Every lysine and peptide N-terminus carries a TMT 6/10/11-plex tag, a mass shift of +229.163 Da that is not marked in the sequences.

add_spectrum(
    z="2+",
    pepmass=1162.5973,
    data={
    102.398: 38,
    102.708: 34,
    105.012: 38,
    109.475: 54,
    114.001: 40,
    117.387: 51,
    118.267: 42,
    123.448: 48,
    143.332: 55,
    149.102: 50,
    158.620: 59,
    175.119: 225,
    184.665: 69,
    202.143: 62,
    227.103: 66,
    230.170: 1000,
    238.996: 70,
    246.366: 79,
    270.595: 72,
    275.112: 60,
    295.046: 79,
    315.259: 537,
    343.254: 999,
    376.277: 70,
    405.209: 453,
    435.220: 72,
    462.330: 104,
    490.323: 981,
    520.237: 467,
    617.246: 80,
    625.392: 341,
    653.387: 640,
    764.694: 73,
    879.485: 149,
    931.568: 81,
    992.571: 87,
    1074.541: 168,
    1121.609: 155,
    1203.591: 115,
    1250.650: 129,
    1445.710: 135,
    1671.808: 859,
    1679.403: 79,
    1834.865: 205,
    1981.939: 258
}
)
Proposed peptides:
* IFYPEIEEVQVLDDTER | 99%
Molecular formula: C102[13C]4H163N22[15N]O35
Precursor error: +0.6 ppm
Bonds covered: 10 of 16
Order not shown by the fragments: P4-E5, V9-D13, T15-E16
Assigned peaks: 175.119 (y1), 227.103 (int PE), 230.170 (cleaved tag), 315.259 (a1), 343.254 (b1), 405.209 (y3), 462.330 (a2), 490.323 (b2), 520.237 (y4), 625.392 (a3), 653.387 (b3), 879.485 (b5), 992.571 (b6), 1074.541 (y9), 1121.609 (b7), 1203.591 (y10), 1250.650 (b8), 1445.710 (y12), 1671.808 (y14), 1834.865 (y15), 1981.939 (y16)

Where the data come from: Sample species: Canis lupus familiaris. Time-resolved APEX2 proximity proteomics of ZO-1 in MDCK-II cells after a calcium switch, to follow how tight junction composition changes during belt assembly. Samples are compared with the calcium-depleted state (time zero) using TMT10plex labelling. Experimental condition: strain: MDCK-II. Digestion protease: trypsin. Mass spectrometer used: Orbitrap Fusion Lumos.